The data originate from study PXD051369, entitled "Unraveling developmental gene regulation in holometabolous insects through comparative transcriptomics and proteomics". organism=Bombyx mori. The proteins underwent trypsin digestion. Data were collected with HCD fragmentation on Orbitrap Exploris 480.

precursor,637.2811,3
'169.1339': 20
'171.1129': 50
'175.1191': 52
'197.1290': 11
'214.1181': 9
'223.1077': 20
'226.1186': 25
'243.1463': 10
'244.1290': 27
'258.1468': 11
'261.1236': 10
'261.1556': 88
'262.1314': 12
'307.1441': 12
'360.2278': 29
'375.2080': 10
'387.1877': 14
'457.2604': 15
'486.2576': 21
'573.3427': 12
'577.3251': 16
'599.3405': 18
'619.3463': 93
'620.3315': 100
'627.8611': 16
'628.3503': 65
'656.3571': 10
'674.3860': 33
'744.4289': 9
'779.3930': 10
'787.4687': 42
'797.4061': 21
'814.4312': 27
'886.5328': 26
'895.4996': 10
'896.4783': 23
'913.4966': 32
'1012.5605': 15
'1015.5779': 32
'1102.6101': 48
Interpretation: GDYPVEC[+57.0215]VHTM[+15.9949]ANIC[+57.0215]K
How sure: low
Alternatives: SEDGQESDEEKRDVMR (very low)
The evidence is split between these peptides.
Fragment annotation, assuming the first:
'169.1339': 20 ?
'171.1129': 50 ?
'175.1191': 52 ?
'197.1290': 11 ?
'214.1181': 9 ?
'223.1077': 20 ?
'226.1186': 25 ?
'243.1463': 10 ?
'244.1290': 27 ?
'258.1468': 11 ?
'261.1236': 10 ?
'261.1556': 88 ?
'262.1314': 12 ?
'307.1441': 12 y2
'360.2278': 29 ?
'375.2080': 10 ?
'387.1877': 14 ?
'457.2604': 15 ?
'486.2576': 21 ?
'573.3427': 12 ?
'577.3251': 16 ?
'599.3405': 18 ?
'619.3463': 93 ?
'620.3315': 100 ?
'627.8611': 16 ?
'628.3503': 65 ?
'656.3571': 10 ?
'674.3860': 33 ?
'744.4289': 9 ?
'779.3930': 10 ?
'787.4687': 42 ?
'797.4061': 21 ?
'814.4312': 27 ?
'886.5328': 26 ?
'895.4996': 10 ?
'896.4783': 23 ?
'913.4966': 32 ?
'1012.5605': 15 ?
'1015.5779': 32 ?
'1102.6101': 48 ?